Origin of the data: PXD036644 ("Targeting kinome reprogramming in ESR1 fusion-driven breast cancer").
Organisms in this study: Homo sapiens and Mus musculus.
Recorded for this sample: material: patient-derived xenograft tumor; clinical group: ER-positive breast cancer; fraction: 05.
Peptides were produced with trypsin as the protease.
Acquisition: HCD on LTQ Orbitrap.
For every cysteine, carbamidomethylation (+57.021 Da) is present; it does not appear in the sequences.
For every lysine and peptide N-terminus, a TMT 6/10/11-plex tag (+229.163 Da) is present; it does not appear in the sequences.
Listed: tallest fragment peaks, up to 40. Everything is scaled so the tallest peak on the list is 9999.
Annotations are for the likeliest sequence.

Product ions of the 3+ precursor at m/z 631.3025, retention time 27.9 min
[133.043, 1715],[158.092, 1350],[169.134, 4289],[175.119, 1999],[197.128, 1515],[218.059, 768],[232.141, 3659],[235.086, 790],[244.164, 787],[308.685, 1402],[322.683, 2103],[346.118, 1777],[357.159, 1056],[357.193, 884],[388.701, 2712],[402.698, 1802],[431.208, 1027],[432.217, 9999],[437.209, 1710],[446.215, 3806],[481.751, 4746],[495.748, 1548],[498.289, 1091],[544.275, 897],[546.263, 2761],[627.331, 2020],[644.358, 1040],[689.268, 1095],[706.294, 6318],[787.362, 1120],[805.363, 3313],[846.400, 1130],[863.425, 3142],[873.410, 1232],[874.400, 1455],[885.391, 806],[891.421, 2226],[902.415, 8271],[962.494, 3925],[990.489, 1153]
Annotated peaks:
ion	m/z
y(1)+ +R	175.119
y(2)+ +G	232.141
y(5)+ +GQE	546.263
y(6)+ +C	706.294
y(7)+ +V	805.363
y(8)+ +P	902.415
b(3)+ +REE	644.358
b(3)++	322.683
b(4)++ +C	402.698
b(5)+ +S	891.421
b(5)++	446.215
b(6)+ +V	990.489
b(6)++	495.748
b(7)++ +P	544.275
y(1)-NH3+	158.092
y(6)-NH3+	689.268
y(8)-NH3+	885.391
b(2)-NH3+	498.289
b(3)-NH3+	627.331
b(4)-NH3+	787.362
b(5)-H2O+	873.410
b(5)-NH3+	874.400
b(5)-H2O++	437.209
a(5)+	863.425
a(6)+	962.494
internal-VP-CO	169.134
internal-VP	197.128
internal-CG	218.059
internal-CGQ	346.118
internal-PVC	357.159
imm(C(cam))	133.043
Assignment: REECSVPVCGQEGR 99%
Modified residues: only the fixed ones
Chemical formula: C72[13C]4H127N24[15N]O27S2
Calculated mass: 1890.8879 Da
Mass error: -1.2 ppm
Backbone bonds with an ion: 9 of 13
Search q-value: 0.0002
Species: Mus musculus
Precursor neutral mass: 1890.886 Da
Stretches of unproven order: R1-E3, G10-E12